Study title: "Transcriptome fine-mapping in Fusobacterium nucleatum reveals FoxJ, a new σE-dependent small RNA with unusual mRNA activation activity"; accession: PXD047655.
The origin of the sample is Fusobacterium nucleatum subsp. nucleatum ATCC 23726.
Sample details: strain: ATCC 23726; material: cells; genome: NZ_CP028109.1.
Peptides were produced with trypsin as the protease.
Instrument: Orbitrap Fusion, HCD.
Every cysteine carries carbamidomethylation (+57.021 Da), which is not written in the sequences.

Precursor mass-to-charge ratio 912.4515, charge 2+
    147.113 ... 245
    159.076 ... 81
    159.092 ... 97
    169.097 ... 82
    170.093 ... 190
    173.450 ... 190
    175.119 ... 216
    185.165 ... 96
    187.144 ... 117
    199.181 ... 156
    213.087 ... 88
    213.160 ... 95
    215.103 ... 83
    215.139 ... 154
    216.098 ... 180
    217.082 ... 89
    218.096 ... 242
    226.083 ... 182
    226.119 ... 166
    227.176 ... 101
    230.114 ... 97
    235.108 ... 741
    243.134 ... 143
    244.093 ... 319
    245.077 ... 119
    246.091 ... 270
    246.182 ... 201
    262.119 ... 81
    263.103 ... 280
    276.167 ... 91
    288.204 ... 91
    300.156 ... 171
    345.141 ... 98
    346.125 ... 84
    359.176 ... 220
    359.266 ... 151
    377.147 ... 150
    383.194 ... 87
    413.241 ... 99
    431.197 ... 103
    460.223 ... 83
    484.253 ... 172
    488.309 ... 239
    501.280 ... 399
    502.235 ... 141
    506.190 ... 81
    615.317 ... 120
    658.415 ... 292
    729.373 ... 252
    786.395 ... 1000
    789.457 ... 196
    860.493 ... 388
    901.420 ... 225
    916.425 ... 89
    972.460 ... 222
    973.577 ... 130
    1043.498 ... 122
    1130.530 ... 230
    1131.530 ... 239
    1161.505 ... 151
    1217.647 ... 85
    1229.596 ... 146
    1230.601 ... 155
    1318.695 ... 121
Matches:
1) DFNETDEIAMGIEIVK: 0.90
Calculated monoisotopic mass: 1822.8659 Da
Precursor mass error: +12.4 ppm
Explained intensity: 33%
Bond coverage: 12 of 15
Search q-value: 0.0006
Source protein: Chaperonin GroEL (groEL, Q8R5X7)
Residues: 426-441
Protein's organism: Fusobacterium nucleatum
Measured neutral mass: 1822.888 Da
Marked peaks:
147.11,y1
246.18,y2
359.27,y3
488.31,y4
658.42,y6
789.46,y7
860.49,y8
973.58,y9
1217.65,y11
1318.70,y12
263.10,b2
377.15,b3
506.19,b4
235.11,a2
300.16,int GIE
345.14,int NET
346.13,int ETD
413.24,int GIEI
431.20,int MGIE